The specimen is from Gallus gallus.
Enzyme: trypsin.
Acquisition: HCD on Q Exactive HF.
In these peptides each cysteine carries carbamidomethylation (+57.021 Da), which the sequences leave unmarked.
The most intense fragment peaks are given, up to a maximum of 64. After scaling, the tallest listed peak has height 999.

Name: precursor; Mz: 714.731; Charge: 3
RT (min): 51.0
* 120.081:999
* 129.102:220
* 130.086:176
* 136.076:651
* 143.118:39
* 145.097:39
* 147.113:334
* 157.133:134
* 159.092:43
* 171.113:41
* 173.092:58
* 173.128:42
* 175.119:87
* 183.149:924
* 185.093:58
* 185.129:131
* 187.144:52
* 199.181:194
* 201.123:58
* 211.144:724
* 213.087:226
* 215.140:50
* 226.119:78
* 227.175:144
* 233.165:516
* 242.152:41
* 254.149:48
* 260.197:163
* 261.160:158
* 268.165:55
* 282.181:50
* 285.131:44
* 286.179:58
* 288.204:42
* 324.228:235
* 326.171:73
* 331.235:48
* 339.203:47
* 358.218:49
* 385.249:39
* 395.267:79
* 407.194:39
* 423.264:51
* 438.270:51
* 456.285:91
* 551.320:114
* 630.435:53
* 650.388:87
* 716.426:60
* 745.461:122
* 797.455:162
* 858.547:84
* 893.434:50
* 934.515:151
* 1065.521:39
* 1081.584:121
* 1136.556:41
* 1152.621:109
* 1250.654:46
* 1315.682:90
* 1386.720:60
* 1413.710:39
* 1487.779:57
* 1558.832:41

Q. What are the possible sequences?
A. {"LFPLLATAYAFHFVGAYIK": "confident"}

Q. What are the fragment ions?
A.
* 147.113 = y(1)
* 260.197 = y(2)
* 423.264 = y(3)
* 551.320 = y(5)
* 650.388 = y(6)
* 797.455 = y(7)
* 934.515 = y(8)
* 1081.584 = y(9)
* 1152.621 = y(10)
* 1315.682 = y(11)
* 1386.720 = y(12)
* 1487.779 = y(13)
* 261.160 = b(2)
* 129.102 = y(1)-H2O
* 130.086 = y(1)-NH3
* 233.165 = a(2)
* 145.097 = internal-AT-CO
* 157.133 = internal-LA-CO
* 173.092 = internal-AT
* 183.149 = internal-PL-CO
* 185.129 = internal-LA
* 199.181 = internal-LL-CO
* 211.144 = internal-PL
* 227.175 = internal-LL
* 268.165 = internal-LAT-H2O
* 286.179 = internal-LAT
* 324.228 = internal-PLL
* 395.267 = internal-PLLA
* 407.194 = internal-ATAY
* 120.081 = imm. F
* 136.076 = imm. Y

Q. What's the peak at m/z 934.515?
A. The annotation at m/z 934.515 is y(8), which stands for the last 8 residues (HFVGAYIK), charge 1+.

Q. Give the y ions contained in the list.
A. y1, y2, y3, y5, y6, y7, y8, y9, y10, y11, y12 and y13.

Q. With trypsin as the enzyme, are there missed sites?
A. None.